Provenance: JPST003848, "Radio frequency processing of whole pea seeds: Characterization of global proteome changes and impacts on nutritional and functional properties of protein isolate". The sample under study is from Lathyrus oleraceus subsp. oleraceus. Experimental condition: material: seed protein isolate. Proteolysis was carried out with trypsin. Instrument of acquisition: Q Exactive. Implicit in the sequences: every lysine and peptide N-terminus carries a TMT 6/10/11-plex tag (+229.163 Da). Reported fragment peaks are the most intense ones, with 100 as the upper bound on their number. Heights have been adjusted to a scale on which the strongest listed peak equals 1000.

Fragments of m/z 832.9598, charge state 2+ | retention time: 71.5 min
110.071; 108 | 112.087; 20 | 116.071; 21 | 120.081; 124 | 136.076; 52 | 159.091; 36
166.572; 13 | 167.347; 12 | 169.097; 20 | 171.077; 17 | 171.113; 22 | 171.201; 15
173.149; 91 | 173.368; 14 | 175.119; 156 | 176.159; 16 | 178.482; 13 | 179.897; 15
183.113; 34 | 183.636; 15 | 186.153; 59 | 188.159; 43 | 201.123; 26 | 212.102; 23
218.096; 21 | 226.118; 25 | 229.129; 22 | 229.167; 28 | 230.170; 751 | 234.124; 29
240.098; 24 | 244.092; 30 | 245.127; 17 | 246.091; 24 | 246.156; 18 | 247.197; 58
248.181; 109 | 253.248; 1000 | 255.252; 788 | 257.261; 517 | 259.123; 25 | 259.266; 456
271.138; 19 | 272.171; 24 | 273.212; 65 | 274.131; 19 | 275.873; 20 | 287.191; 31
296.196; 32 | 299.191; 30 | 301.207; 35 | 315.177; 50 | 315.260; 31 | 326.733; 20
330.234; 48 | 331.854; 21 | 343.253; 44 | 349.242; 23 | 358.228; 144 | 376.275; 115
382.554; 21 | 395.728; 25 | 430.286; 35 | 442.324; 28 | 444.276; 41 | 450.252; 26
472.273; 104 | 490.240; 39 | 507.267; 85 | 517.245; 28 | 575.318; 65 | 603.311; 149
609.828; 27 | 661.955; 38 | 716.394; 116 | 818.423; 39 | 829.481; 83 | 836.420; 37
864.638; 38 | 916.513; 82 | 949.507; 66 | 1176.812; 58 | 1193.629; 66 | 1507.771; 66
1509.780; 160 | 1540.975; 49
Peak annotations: 175.119 [y1 +R]; 246.156 [y2 +A]; 507.267 [y4 +NF]; 836.420 [y7 +SLE]; 949.507 [y8 +L]; 1193.629 [y10 +MI]; 358.228 [b1 +Q]; 472.273 [b2 +N]; 603.311 [b3 +M]; 716.394 [b4 +I]; 829.481 [b5 +L]; 916.513 [b6 +S]; 229.129 [y2-NH3]; 490.240 [y4-NH3]; 818.423 [y7-H2O]; 330.234 [a1]; 444.276 [a2]; 575.318 [a3]; 112.087 [immonium R-NH3]; 120.081 [immonium F]; 230.170 [intact tag]
Suggested sequence: QNMILSLENFAR (high, 90%)
Modifications: only the fixed ones
Molecular formula: C70[13C]4H122N19[15N]O21S
Precursor mass error: +7.9 ppm
Matched intensity: 31%
Cleavages seen: 9 of 11
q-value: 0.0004
From protein: Protein ROOT HAIR DEFECTIVE 3 homolog (KIW84_045903, A0A9D5AXD6)
Location: 566-577